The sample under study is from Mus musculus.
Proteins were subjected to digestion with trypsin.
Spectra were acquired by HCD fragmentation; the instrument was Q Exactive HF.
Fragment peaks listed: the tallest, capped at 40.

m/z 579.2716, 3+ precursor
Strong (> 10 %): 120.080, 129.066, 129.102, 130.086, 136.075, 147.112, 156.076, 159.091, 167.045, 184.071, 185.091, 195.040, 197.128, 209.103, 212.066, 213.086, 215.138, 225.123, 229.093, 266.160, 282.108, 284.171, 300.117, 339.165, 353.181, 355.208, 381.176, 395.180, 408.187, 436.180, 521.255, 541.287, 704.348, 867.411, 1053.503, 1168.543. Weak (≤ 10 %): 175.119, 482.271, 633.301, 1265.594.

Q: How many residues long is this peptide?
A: 14 amino acid residues.

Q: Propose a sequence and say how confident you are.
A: EINNPDSVYYWAHK, 99%

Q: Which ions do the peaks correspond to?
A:
  147.11 y1 +K
  284.17 y2 +H
  355.21 y3 +A
  541.29 y4 +W
  704.35 y5 +Y
  867.41 y6 +Y
  1053.50 y8 +SV
  1168.54 y9 +D
  1265.59 y10 +P
  633.30 y10++
  129.10 y1-H2O
  130.09 y1-NH3
  266.16 y2-H2O
  225.12 b2-H2O
  339.17 b3-H2O
  215.14 a2
  185.09 PD-CO internal
  209.10 AH internal
  213.09 PD internal
  229.09 NN internal
  282.11 PDS-H2O internal
  300.12 PDS internal
  395.18 WAH internal
  136.08 immonium Y
  159.09 immonium W

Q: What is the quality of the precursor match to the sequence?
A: The mass error is -4.2 ppm, as the calculated m/z is 579.2740.